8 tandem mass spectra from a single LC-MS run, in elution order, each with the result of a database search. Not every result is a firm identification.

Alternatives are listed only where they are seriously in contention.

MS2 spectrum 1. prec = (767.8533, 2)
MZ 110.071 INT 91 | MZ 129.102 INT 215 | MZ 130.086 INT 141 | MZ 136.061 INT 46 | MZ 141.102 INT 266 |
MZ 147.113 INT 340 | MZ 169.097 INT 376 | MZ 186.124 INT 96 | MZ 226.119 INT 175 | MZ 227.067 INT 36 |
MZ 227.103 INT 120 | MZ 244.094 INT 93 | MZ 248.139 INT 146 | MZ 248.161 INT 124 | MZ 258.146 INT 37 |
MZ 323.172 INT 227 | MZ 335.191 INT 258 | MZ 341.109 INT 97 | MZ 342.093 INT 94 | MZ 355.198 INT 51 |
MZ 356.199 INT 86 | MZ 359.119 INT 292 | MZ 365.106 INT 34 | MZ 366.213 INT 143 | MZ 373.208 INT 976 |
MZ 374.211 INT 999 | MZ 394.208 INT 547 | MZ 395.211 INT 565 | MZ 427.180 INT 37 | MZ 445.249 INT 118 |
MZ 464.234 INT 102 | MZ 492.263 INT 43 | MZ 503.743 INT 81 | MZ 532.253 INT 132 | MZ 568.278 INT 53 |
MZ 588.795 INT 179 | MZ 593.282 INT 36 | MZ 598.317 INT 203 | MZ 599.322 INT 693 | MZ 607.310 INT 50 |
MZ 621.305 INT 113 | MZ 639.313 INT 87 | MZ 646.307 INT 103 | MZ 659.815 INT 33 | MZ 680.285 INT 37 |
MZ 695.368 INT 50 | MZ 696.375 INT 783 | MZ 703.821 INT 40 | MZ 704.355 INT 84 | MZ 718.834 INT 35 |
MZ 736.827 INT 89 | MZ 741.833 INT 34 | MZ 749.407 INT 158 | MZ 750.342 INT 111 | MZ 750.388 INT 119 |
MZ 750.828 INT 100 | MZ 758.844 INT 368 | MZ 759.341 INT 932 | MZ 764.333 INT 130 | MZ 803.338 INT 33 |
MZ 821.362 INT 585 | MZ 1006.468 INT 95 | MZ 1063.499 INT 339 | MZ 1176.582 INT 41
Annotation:
- y_1, 147.113
- y_2, 248.161
- y_3, 335.191
- y_4, 464.234
- y_7, 764.333
- y_8, 821.362
- y_9++, 503.743
- y_10, 1063.499
- y_10++, 532.253
- y_11, 1176.582
- y_11++, 588.795
- y_12++, 646.307
- y_13++, 703.821
- b_2, 244.094
- b_3, 359.119
- y_1-H2O, 129.102
- y_1-NH3, 130.086
- b_2-NH3, 227.067
- b_3-H2O, 341.109
- b_3-NH3, 342.093
- p-H2O++, 758.844
- p-NH3++, 759.341
Possible identities:
* QDDLGK(+57.02)GGNEESTK [75%]
Precursor neutral mass: 1533.692 Da

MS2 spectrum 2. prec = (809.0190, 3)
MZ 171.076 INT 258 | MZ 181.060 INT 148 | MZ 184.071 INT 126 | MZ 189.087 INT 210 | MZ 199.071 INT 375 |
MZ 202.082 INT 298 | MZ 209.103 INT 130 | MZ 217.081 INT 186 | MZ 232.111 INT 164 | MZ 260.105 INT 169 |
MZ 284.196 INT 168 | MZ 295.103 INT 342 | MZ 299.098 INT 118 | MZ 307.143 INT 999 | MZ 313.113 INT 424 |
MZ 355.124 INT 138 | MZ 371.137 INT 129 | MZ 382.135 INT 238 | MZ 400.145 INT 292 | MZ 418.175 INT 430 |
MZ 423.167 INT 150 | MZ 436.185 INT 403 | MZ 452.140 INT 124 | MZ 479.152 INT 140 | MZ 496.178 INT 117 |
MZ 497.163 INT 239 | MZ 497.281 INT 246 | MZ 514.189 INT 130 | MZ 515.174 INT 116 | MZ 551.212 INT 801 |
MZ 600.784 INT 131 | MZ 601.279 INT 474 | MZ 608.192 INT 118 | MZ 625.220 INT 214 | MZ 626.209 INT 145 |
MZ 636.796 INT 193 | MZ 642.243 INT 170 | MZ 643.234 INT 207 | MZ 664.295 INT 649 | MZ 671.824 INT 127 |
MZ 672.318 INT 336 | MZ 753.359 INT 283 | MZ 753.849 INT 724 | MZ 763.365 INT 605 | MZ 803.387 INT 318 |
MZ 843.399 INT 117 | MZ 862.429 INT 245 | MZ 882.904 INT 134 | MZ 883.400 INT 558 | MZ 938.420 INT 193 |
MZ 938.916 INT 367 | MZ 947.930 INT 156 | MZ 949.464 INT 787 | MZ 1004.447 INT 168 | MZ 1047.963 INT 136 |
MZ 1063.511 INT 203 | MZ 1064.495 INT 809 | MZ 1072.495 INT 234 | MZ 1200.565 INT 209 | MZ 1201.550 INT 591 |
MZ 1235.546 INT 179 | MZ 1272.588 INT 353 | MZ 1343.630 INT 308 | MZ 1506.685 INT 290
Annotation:
- y_2, 307.143
- y_3, 436.185
- y_4, 551.212
- y_5, 664.295
- y_6, 763.365
- y_7, 862.429
- y_8, 949.464
- y_9, 1064.495
- y_10, 1201.550
- y_10++, 601.279
- y_11, 1272.588
- y_11++, 636.796
- y_12, 1343.630
- y_12++, 672.318
- y_13, 1506.685
- y_13++, 753.849
- y_14++, 803.387
- y_15++, 883.400
- y_17++, 1004.447
- y_18++, 1047.963
- b_2, 217.081
- y_3-H2O, 418.175
- y_16-H2O++, 938.420
- y_16-NH3++, 938.916
- b_2-H2O, 199.071
- b_3-H2O, 313.113
- b_4-H2O, 400.145
- b_5-H2O, 514.189
- b_5-NH3, 515.174
- b_6-H2O, 642.243
- b_6-NH3, 643.234
- a_2, 189.087
- SN-H2O internal, 184.071
- SN internal, 202.082
- AH internal, 209.103
- C(+57.02)V-CO internal, 232.111
- C(+57.02)V internal, 260.105
- C(+57.02)VY internal, 423.167
Possible identities:
* ESNSNQC(+57.02)VYAAHN(+0.98)SVVIDEC(+57.02)K [98%]
Monoisotopic mass: 2424.0322 Da
Precursor neutral mass: 2424.035 Da
Stretches of unproven order: E1-S2, N5-Q6, C20-K21

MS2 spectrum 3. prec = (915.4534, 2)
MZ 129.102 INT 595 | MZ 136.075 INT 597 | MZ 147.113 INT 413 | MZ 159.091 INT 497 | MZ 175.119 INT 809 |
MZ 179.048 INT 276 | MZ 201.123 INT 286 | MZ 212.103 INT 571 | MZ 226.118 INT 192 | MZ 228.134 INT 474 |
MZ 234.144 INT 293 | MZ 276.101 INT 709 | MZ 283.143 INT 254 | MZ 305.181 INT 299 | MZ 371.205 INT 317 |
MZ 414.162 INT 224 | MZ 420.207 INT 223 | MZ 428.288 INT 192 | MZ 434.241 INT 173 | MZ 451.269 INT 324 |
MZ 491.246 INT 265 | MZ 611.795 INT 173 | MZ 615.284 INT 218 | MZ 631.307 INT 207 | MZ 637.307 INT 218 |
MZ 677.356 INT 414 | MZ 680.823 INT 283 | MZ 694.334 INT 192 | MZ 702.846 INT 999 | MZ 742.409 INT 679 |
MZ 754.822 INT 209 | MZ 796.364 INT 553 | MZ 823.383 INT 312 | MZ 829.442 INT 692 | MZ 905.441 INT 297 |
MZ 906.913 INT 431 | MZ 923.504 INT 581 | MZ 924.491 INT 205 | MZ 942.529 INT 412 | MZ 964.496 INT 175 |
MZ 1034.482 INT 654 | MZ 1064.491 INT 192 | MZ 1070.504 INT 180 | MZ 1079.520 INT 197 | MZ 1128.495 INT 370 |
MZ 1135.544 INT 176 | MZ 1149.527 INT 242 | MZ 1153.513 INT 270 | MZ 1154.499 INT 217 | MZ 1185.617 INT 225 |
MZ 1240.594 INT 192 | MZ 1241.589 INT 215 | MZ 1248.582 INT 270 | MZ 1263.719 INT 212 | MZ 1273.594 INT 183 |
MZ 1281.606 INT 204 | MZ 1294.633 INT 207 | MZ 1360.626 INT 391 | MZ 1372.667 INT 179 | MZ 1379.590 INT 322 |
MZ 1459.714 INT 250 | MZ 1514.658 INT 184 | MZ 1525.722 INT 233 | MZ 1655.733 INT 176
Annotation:
- y_1, 147.113
- y_2, 234.144
- y_3, 305.181
- y_4, 420.207
- y_5, 491.246
- y_7, 677.356
- y_10, 964.496
- y_11, 1079.520
- y_12, 1273.594
- y_12++, 637.307
- y_13, 1360.626
- y_13++, 680.823
- y_14, 1459.714
- y_15++, 823.383
- b_3, 371.205
- b_11, 1240.594
- b_14, 1525.722
- y_1-H2O, 129.102
- b_10-H2O, 1135.544
- b_11-H2O++, 611.795
- immonium W, 159.091
- b_11 iso1, 1241.589
Possible identities:
* LAWVSH(+57.02)DSTVSVADASK [75%]
Precursor neutral mass: 1828.892 Da

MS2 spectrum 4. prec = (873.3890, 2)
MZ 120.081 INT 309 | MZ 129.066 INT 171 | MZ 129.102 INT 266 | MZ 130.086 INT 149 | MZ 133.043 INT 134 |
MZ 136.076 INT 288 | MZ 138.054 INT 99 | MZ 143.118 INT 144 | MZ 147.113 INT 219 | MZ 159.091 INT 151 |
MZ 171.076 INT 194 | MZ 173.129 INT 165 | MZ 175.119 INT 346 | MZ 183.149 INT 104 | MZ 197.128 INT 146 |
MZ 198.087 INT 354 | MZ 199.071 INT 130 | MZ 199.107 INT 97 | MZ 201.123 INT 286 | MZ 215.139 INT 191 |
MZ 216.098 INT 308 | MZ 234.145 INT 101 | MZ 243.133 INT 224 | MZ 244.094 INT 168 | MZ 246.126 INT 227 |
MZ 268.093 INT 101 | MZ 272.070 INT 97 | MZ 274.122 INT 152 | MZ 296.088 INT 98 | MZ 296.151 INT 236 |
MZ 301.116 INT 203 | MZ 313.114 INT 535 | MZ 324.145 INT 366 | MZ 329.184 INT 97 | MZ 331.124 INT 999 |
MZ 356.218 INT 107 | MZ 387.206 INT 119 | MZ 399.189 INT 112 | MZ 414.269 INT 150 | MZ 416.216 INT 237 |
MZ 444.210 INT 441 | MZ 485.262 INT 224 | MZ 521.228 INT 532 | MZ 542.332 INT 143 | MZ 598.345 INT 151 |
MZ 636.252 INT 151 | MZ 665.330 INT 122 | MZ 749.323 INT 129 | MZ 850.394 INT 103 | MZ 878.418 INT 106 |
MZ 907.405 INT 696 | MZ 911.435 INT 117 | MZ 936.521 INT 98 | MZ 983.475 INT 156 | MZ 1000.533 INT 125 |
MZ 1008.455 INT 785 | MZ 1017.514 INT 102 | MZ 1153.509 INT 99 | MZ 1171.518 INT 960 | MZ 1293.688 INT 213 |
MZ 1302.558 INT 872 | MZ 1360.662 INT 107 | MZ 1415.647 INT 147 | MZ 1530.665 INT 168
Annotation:
- y_1, 175.119
- y_3, 521.228
- y_4, 636.252
- y_6, 850.394
- y_7, 907.405
- y_8, 1008.455
- y_9, 1171.518
- y_10, 1302.558
- y_11, 1415.647
- y_12, 1530.665
- b_2, 216.098
- b_3, 331.124
- b_4, 444.210
- y_9-H2O, 1153.509
- b_2-H2O, 198.087
- b_3-H2O, 313.114
- a_4, 416.216
- TL-H2O internal, 197.128
- TL internal, 215.139
- immonium C(cam), 133.043
- immonium Y, 136.076
- immonium W, 159.091
Possible identities:
* (+57.02)-GTDIMYTGTLDC(+57.02)WR [70%]
Precursor neutral mass: 1744.763 Da

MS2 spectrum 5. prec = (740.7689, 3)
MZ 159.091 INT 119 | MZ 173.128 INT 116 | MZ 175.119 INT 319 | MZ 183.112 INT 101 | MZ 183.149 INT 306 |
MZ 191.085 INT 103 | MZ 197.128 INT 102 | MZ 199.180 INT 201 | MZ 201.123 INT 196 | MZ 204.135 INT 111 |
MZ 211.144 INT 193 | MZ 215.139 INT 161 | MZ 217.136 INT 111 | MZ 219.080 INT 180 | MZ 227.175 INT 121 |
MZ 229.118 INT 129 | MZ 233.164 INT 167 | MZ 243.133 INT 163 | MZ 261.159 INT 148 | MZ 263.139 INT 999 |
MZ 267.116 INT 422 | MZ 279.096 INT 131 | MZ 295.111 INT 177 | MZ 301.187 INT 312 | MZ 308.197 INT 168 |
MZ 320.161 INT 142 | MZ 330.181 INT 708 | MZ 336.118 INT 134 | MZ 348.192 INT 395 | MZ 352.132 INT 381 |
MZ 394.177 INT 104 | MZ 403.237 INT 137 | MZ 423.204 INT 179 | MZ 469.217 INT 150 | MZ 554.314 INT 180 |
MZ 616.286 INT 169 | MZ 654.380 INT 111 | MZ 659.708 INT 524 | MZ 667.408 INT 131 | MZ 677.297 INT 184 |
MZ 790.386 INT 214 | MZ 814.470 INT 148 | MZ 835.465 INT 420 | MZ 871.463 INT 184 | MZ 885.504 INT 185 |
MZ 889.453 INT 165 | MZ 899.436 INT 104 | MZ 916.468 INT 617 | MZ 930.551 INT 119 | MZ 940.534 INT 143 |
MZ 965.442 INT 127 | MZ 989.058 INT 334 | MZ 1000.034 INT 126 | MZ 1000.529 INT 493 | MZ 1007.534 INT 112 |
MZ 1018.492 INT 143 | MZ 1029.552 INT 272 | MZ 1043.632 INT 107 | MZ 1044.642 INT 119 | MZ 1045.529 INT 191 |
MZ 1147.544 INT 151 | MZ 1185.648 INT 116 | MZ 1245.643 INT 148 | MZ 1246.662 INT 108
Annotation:
- y_4, 554.314
- y_5, 667.408
- y_6, 814.470
- y_7, 885.504
- y_8, 1045.529
- y_10, 1245.643
- y_14++, 835.465
- y_16++, 940.534
- y_17++, 989.058
- y_17+++, 659.708
- b_10-NH3, 1043.632
- b_10-NH3 iso1, 1044.642
Possible identities:
* KLPPLPLTLSLC(+57.02)AFLNHRK with an M+2 precursor [90%]
Monoisotopic mass: 2217.2820 Da
Precursor neutral mass: 2219.285 Da (M+2 peak)
Stretches of unproven order: K1-L2, P4-L5, P6-L9, S10-L11, N16-K19

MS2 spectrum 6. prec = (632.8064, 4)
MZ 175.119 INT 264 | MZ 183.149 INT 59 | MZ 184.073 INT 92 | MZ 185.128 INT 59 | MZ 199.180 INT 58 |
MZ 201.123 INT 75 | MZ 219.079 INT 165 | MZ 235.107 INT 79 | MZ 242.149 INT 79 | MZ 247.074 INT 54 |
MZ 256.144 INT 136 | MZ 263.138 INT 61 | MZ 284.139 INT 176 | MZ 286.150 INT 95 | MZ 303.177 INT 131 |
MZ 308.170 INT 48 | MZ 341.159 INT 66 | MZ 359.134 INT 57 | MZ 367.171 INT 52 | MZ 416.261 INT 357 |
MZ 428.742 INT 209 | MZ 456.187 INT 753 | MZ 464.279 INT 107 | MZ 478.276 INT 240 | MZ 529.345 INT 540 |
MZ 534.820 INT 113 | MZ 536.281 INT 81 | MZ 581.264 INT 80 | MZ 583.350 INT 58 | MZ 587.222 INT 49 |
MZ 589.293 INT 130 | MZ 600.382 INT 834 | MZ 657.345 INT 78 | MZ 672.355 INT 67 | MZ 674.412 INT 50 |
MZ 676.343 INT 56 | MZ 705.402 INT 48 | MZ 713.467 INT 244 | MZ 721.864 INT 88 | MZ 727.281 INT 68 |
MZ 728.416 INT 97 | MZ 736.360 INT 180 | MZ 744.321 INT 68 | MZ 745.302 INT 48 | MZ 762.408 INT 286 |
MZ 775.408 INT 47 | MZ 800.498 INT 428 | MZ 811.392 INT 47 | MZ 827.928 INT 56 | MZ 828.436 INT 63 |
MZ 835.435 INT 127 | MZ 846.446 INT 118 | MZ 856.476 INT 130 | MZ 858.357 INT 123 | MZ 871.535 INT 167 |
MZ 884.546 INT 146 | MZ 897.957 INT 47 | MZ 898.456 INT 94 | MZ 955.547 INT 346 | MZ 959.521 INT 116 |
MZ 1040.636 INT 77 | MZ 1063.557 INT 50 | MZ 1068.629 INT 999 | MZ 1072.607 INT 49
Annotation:
- y_4, 367.171
- y_8, 811.392
- b_2, 247.074
- b_14-NH3++, 744.321
- a_2, 219.079
Possible identities:
* DMGGYSTTTDFIKSVIGHLHPHGG with an M+1 precursor [60%]
Precursor neutral mass: 2527.196 Da (M+1 peak)

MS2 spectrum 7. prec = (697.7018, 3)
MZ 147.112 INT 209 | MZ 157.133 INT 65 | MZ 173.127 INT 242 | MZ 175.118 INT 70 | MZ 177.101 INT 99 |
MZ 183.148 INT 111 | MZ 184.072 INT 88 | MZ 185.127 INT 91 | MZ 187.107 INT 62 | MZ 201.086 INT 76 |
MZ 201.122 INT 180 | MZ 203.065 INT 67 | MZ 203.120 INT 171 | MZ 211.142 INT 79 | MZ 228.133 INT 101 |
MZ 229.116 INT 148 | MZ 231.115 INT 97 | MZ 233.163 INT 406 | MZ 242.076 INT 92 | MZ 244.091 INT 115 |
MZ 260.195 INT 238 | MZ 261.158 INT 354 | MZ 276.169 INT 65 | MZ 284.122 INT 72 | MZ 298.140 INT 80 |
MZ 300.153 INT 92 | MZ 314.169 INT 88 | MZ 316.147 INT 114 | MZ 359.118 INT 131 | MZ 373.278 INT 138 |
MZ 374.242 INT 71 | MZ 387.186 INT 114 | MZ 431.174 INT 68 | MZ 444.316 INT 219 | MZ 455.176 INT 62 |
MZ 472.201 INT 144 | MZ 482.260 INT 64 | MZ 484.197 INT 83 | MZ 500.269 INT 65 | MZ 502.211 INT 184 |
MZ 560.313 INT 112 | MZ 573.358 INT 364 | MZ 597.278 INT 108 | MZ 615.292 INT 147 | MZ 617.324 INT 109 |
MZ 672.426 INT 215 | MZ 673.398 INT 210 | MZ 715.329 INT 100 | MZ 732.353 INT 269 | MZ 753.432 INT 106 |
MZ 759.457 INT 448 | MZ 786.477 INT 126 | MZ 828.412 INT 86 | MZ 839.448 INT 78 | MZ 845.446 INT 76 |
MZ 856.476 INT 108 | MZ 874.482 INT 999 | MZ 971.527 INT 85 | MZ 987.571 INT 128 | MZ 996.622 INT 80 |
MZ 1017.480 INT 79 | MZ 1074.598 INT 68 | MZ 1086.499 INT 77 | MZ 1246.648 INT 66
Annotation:
- y_1, 147.112
- y_2, 260.195
- y_3, 373.278
- y_4, 444.316
- y_5, 573.358
- y_6, 672.426
- y_7, 759.457
- y_8, 874.482
- y_9, 987.571
- y_10, 1074.598
- y_12, 1246.648
- b_2, 261.158
- b_3, 374.242
- b_5, 617.324
- b_6, 732.353
- b_9, 1017.480
- y_8-H2O, 856.476
- b_6-NH3, 715.329
- b_7-NH3, 828.412
- b_10-H2O, 1086.499
- a_2, 233.163
- AL-CO internal, 157.133
- SL-CO internal, 173.127
- AL internal, 185.127
- SV internal, 187.107
- EA internal, 201.086
- SL internal, 201.122
- DS internal, 203.065
- LN internal, 228.133
- DL internal, 229.116
- NE internal, 244.091
- DSL-H2O internal, 298.140
- VEA internal, 300.153
- EAL internal, 314.169
- DSL internal, 316.147
- NED internal, 359.118
- SVEA internal, 387.186
- DSLD internal, 431.174
- LNED internal, 472.201
Possible identities:
* FLLNEDLGDSLDSVEALLK [99%]
Monoisotopic mass: 2090.0783 Da
Precursor neutral mass: 2090.084 Da
Stretches of unproven order: F1-L2, N4-E5, G8-D9

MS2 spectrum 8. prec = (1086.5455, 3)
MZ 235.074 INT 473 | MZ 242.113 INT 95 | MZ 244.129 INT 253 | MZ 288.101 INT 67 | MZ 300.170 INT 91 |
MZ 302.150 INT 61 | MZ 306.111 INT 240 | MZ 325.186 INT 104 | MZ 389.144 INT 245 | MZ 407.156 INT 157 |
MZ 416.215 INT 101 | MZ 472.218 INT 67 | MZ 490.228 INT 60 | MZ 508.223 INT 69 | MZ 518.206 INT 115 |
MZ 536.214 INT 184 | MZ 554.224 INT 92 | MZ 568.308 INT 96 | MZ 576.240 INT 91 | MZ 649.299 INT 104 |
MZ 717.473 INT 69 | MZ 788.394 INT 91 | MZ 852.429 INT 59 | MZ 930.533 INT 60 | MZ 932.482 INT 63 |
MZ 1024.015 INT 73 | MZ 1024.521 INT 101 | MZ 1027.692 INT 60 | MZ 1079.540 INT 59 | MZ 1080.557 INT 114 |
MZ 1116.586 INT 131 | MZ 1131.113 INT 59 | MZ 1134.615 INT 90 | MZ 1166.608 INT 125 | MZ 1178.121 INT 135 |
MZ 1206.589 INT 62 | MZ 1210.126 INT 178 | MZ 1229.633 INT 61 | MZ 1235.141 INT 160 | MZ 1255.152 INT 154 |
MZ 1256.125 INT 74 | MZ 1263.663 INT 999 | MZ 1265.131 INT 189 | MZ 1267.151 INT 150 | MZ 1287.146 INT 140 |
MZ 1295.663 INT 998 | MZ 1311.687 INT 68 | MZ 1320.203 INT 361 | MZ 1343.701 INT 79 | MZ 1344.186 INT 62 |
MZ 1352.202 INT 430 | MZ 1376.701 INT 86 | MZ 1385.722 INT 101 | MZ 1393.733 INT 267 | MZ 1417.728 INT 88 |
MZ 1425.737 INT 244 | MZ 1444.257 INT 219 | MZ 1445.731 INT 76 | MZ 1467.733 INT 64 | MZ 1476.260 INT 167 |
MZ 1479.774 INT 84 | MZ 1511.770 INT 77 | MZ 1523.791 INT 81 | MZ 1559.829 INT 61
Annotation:
- y_16++, 1024.015
- y_17++, 1080.557
- y_19++, 1166.608
- y_20++, 1210.126
- y_21++, 1267.151
- y_22++, 1295.663
- y_23++, 1352.202
- y_24++, 1425.737
- y_25++, 1476.260
- b_3, 306.111
- b_4, 407.156
- b_5, 554.224
- b_22++, 1235.141
- y_12-H2O, 1511.770
- y_19-CH4SO++, 1134.615
- y_20-CH4SO++, 1178.121
- y_22-CH4SO++, 1263.663
- y_22-NH3++, 1287.146
- y_23-CH4SO++, 1320.203
- y_23-NH3++, 1343.701
- y_24-CH4SO++, 1393.733
- y_25-CH4SO++, 1444.257
- y_25-NH3++, 1467.733
- b_3-H2O, 288.101
- b_4-H2O, 389.144
- b_5-H2O, 536.214
- b_6-H2O, 649.299
- b_25-H2O++, 1385.722
- y_16++ iso1, 1024.521
Possible identities:
* MSSTFIGNSTAIQELFKRISEQFTAM(+15.99)FR with an M+1 precursor [90%]
Monoisotopic mass: 3255.6057 Da
Precursor neutral mass: 3256.615 Da (M+1 peak)
Stretches of unproven order: M1-S3, T10-A11, Q13-Q22, F23-R28

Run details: The sample material stems from Mus musculus. The sample: genotype: wild type. Cleaved with trypsin. The measurements used Q Exactive Plus as the mass spectrometer and HCD for fragmentation.